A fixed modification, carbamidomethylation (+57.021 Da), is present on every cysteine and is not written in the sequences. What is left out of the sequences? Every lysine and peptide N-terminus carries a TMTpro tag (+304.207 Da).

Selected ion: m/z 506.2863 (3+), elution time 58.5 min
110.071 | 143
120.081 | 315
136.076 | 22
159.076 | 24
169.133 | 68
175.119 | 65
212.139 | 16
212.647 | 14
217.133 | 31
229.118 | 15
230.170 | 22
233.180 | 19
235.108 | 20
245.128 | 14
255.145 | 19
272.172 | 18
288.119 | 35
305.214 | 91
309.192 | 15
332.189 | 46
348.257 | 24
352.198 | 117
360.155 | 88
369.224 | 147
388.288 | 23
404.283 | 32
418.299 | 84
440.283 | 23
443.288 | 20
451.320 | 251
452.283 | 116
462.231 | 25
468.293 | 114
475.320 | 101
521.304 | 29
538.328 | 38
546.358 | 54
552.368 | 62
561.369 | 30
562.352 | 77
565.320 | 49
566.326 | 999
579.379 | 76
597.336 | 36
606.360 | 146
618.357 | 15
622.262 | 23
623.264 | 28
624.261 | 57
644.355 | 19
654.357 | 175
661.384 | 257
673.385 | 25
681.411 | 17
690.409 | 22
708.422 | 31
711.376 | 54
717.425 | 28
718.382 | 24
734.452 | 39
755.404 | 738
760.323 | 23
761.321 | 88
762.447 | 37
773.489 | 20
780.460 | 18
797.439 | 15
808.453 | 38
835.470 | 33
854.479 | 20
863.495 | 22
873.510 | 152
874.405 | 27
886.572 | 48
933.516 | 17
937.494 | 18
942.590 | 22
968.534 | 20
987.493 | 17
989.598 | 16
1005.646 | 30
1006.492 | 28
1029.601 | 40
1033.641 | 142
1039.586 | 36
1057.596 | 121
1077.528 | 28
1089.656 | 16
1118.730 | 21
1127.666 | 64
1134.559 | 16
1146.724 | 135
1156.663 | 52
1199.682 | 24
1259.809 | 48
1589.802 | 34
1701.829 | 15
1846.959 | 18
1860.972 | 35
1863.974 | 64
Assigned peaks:
- y1, 175.119
- y2, 272.172
- y3, 369.224
- y4, 468.293
- y5, 597.336
- y6, 654.357
- y7, 755.404
- y8, 854.479
- b1, 452.283
- b2, 566.326
- b4, 762.447
- b5, 863.495
- y2-NH3, 255.145
- y3-NH3, 352.198
- y9-H2O, 933.516
- a2, 538.328
- a4, 734.452
- internal TG, 159.076
- internal EV, 229.118
- internal TGE, 288.119
- immonium F, 120.081
- tag ion, 305.214
Call: FNPVTGEVPPR
Probability: 0.99
Modifications: only the fixed ones
Formula: C63[13C]7H110N16[15N]2O19
Theoretical neutral mass: 1515.8370 Da
Precursor mass error: +0.0 ppm
Backbone bonds with an ion: 10 of 10
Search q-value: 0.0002
Protein: Hemopexin (Hpx, P20059)
Species: Rattus norvegicus
Precursor neutral mass: 1515.837 Da

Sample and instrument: The sample was prepared from Rattus norvegicus. Protease for the digest: trypsin. Acquisition was done on Q Exactive HF.